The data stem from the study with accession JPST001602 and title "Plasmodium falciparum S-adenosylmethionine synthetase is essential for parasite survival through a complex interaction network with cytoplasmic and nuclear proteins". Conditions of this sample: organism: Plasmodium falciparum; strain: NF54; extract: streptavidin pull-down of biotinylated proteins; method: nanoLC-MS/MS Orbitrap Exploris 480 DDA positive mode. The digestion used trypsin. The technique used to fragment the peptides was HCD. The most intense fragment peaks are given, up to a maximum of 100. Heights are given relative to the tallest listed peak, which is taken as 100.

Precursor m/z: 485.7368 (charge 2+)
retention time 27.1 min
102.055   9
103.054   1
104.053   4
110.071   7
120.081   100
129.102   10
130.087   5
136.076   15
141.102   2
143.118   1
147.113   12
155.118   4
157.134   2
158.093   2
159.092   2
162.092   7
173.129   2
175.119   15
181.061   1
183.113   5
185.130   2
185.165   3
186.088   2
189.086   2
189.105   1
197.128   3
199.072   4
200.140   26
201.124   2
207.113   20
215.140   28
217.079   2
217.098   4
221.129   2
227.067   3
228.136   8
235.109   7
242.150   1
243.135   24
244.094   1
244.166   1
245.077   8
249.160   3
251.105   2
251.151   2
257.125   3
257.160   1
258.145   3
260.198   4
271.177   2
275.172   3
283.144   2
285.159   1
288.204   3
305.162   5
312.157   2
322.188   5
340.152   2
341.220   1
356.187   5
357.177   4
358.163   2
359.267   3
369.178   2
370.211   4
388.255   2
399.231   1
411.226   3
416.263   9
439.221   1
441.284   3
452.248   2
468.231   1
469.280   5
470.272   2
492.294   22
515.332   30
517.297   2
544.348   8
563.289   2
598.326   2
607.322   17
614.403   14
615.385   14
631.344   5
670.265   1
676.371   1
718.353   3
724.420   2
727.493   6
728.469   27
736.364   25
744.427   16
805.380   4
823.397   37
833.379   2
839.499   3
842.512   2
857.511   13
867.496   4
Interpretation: FSEDGIFR
Chance of being right: 0.99
PTMs: none | Observed mass: 969.459 Da | Stretches of unproven order: G5-I6
Matched peaks:
102.055  imm. E
120.081  imm. F
158.093  y1-NH3
175.119  y1
207.113  a2
217.098  b2-H2O
235.109  b2
305.162  y2-NH3
322.188  y2
492.294  y4
607.322  y5
718.353  y6-H2O
736.364  y6
805.380  y7-H2O
823.397  y7